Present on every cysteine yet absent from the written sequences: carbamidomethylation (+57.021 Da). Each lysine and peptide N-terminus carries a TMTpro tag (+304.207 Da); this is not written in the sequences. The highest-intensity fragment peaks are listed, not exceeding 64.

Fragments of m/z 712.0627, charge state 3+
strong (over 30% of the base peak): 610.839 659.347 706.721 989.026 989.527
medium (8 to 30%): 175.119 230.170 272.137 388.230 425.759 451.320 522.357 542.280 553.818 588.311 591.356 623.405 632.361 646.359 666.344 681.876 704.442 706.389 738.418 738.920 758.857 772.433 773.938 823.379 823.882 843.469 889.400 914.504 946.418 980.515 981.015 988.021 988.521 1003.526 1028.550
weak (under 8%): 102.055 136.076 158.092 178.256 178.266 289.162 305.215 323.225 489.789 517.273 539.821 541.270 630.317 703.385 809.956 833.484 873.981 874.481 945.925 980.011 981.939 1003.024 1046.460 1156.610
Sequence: RFLEQQNAALAAEVNR
Chance of being right: 99%
Close rivals: none
Formula: C86[13C]7H153N27[15N]2O28
Monoisotopic mass: 2133.1615 Da
Precursor error: +2.2 ppm
Bond coverage: 12 of 15
From protein: Desmin (Des, P31001)
Position in protein: 126-141
Species: Mus musculus
Measured neutral mass: 2133.166 Da
Stretches of unproven order: R1-E4
Fragment matches: 175.119 y1, 289.162 y2, 388.230 y3, 517.273 y4, 588.311 y5, 659.347 y6, 772.433 y7, 843.469 y8, 914.504 y9, 1028.550 y10, 1156.610 y11, 425.759 b4²⁺, 489.789 b5²⁺, 553.818 b6²⁺, 610.839 b7²⁺, 646.359 b8²⁺, 681.876 b9²⁺, 738.418 b10²⁺, 773.938 b11²⁺, 873.981 b13²⁺, 158.092 y1-NH3, 272.137 y2-NH3, 591.356 b2-NH3, 704.442 b3-NH3, 833.484 b4-NH3, 706.389 prec-NH3³⁺, 102.055 immonium E, 305.215 whole tag, 706.721 prec-NH3³⁺ iso1, 738.920 b10²⁺ iso1, 874.481 b13²⁺ iso1

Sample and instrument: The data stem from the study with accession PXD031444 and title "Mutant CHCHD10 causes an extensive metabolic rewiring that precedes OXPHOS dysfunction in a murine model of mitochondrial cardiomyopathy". The sample originates from Mus musculus. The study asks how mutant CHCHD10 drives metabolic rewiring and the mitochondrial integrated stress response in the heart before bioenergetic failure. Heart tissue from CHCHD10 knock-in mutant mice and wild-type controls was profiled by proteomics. Experimental condition: material: heart. The protease used was trypsin. Instrument: Orbitrap Fusion Lumos; fragmentation: HCD.